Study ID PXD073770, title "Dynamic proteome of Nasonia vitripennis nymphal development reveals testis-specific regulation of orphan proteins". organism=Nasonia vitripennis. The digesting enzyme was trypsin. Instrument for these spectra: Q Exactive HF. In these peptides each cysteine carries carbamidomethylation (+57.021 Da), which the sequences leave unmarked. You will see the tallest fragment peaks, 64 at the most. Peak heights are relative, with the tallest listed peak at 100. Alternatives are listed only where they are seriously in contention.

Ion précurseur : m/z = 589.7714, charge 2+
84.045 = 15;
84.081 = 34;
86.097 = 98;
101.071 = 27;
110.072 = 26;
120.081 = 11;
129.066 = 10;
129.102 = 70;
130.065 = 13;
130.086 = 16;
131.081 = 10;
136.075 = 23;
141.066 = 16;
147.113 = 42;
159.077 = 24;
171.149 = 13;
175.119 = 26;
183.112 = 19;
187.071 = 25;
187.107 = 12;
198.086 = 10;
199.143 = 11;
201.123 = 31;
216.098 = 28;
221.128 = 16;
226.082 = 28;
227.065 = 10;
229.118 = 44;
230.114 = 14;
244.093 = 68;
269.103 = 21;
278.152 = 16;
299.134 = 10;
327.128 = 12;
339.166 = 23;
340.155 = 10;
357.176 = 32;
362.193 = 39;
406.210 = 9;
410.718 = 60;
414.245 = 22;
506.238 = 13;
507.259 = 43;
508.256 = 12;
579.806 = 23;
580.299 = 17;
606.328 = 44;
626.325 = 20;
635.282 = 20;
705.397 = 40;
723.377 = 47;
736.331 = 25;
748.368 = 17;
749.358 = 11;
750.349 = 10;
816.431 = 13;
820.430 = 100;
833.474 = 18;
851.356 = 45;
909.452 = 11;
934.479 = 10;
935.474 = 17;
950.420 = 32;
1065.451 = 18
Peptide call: LDVDTENGGMK (prob. 0.99)
Mods: none
Formula: C47H79N13O20S
Calculated mass: 1177.5285 Da
Precursor error: -0.2 ppm
Share of listed intensity explained: 32%
Cleavages seen: 8 of 10
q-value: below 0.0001
Neutral mass: 1177.528 Da
Order taken from the database: N7-G9
Peak assignments: 84.045: imm(E-H2O), 84.081: imm(K-NH3), 86.097: imm(L/I), 129.102: y1-H2O, 130.086: y1-NH3, 147.113: y1, 201.123: a2, 229.118: b2, 278.152: y2, 506.238: y5, 635.282: y6, 736.331: y7, 851.356: y8, 950.420: y9, 1065.451: y10
Looks chimeric with: QDLPPPDAAPR (2+, m/z 588.80): 175.119: y1, 244.093: b2, 357.176: b3, 414.245: y4, 626.325: y6, 723.377: y7, 820.430: y8